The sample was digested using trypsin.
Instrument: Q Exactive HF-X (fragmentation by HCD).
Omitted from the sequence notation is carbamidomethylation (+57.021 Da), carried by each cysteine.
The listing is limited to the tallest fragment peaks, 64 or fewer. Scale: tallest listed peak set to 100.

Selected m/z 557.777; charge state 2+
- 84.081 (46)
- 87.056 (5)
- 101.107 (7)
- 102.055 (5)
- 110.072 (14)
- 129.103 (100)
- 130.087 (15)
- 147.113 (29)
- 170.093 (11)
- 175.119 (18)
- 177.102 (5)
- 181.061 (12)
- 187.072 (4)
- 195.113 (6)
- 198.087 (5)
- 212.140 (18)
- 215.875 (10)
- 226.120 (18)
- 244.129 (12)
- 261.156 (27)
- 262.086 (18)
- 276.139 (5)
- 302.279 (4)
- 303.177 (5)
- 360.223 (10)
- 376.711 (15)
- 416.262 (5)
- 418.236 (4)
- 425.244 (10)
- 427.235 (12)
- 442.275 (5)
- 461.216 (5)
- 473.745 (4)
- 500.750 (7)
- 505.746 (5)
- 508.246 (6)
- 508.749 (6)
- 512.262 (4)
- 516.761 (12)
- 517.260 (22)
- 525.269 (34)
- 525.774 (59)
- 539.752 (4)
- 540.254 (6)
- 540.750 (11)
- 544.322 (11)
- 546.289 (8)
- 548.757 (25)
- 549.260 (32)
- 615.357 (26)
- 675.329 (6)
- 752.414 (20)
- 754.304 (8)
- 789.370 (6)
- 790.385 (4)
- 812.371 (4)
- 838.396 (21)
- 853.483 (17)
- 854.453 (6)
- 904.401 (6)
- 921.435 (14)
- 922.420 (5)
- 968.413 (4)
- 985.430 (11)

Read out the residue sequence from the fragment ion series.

The 2+ precursor at m/z 557.777 corresponds to a neutral mass of 1113.539 Da.

With water plus a proton (19.018) as the starting point, the y ladder from the C-terminus reads:
y1 175.119: +156.101 = R
y2 303.177: +128.058 = Q
y3 416.262: +113.085 = L/I
y4 544.322: +128.060 = Q
y5 615.357: +71.035 = A
y6 752.414: +137.057 = H
Final y -> MH+: 362.13 = an unassigned stretch

The b series is read from the N-terminus and starts from a proton (1.007):
b2 262.086: +261.079 = a gap that may be C(+57.02) + T, or M(+15.99) + N (this step gives no order)
b(n) 812.371: +550.285 = an unassigned stretch
Interval from the last b ion to the full peptide (MH+ less H2O): 284.17 = a gap that may be Q + R (this step gives no order)

The complement of y 752.414 lies 101.05 from b 262.086: T

Combined: (261.079 Da)THAQLQR. These steps give only the mass of each gap. I and L are not distinguished.

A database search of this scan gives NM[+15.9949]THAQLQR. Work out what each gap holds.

261.079 = NM[+15.9949] (calculated 261.078)
The peptide's calculated mass is 1113.535 Da.

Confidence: very high
Fragment matches:
525.77,prec-CH4SO++
549.26,prec-NH3++
615.36,y5
752.41,y6
262.09,b2
175.12,y1
376.71,y6++
110.07,imm(H)
427.24,y7++
544.32,y4
500.75,y8++
922.42,b8-H2O
303.18,y2
87.06,a1
416.26,y3
198.09,b2-CH4SO
812.37,b7
Likely interfering peptide: KM[+15.9949]YEGEVNK, 2+, precursor 557.27. Ions: y1 147.11, y2 261.16, b2 276.14, y3 360.22, y5 546.29, y6 675.33, b6 754.30, y7 838.40, y8 985.43